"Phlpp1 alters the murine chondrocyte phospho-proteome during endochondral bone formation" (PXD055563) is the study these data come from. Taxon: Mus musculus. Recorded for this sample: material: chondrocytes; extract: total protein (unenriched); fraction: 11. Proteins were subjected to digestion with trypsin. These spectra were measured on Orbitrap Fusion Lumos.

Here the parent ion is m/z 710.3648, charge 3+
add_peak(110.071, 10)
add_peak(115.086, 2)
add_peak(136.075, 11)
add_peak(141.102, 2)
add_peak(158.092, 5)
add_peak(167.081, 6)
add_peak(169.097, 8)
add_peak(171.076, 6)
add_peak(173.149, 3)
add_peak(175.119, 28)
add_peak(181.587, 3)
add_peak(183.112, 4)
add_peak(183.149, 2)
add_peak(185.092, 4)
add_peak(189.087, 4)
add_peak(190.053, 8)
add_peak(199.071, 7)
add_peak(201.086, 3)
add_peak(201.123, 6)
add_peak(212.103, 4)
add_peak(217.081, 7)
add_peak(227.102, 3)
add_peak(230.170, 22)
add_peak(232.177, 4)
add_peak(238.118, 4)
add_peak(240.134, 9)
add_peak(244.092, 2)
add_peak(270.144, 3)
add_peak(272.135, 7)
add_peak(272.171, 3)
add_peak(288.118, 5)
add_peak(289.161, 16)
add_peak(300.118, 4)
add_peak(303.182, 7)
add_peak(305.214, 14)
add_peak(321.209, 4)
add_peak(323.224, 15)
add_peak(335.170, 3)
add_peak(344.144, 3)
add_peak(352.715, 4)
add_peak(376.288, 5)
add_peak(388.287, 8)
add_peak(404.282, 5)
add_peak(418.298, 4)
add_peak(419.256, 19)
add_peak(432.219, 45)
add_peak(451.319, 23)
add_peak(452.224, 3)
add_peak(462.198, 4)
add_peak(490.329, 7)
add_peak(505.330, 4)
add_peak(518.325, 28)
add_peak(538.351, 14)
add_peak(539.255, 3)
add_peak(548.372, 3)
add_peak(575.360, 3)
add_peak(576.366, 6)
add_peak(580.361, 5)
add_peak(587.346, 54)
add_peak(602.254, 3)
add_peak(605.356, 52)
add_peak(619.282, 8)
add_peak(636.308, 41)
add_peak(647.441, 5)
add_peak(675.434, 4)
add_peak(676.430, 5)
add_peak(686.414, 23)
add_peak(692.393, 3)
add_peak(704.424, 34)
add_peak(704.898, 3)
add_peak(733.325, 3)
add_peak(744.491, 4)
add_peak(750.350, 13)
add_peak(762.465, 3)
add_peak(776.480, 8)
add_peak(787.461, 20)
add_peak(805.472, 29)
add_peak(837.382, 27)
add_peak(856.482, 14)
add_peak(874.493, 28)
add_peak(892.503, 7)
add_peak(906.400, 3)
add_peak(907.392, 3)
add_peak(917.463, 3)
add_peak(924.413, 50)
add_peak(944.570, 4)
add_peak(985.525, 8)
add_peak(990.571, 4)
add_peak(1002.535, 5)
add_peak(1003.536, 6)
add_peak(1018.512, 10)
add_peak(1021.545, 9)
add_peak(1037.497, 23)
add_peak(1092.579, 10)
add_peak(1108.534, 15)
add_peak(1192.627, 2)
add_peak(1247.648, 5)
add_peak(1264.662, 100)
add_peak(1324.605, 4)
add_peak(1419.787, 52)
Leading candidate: [TMTpro]-NVSVTSEALSSNPSYNR
Certainty: 99%
Other possibilities: -
PTMs: a TMTpro tag on the N-terminus; Elemental formula: C83[13C]7H146N24[15N]2O33; Calculated monoisotopic mass: 2128.0721 Da; Error: +0.2 ppm; Matched intensity: 57%; Bonds covered: 16 of 16
Identified fragments: 587.35 -> b3-H2O | 605.36 -> b3 | 924.41 -> y8 | 636.31 -> y5 | 704.42 -> b4 | 805.47 -> b5 | 175.12 -> y1 | 874.49 -> b6-H2O | 518.33 -> b2 | 837.38 -> y7 | 686.41 -> b4-H2O | 1037.50 -> y9 | 787.46 -> b5-H2O | 419.26 -> b1 | 289.16 -> y2 | 1108.53 -> y10 | 305.21 -> cleaved tag | 750.35 -> y6 | 136.08 -> imm Y | 1092.58 -> b8 | 1021.55 -> b7 | 892.50 -> b6 | 272.14 -> y2-NH3 | 490.33 -> a2 | 199.07 -> internal-SE-H2O | 217.08 -> internal-SE | 1003.54 -> b7-H2O | 171.08 -> internal-TS-H2O | 201.12 -> internal-VT | 167.08 -> internal-PS-H2O | 158.09 -> y1-NH3 | 676.43 -> a4 | 288.12 -> internal-SEA | 183.11 -> internal-VT-H2O | 185.09 -> internal-PS | 189.09 -> internal-TS | 462.20 -> internal-NPSY | 1324.61 -> y12 | 212.10 -> internal-NP | 907.39 -> y8-NH3 | 733.33 -> y6-NH3 | 539.26 -> y4 | 452.22 -> y3 | 906.40 -> y8-H2O | 201.09 -> internal-EA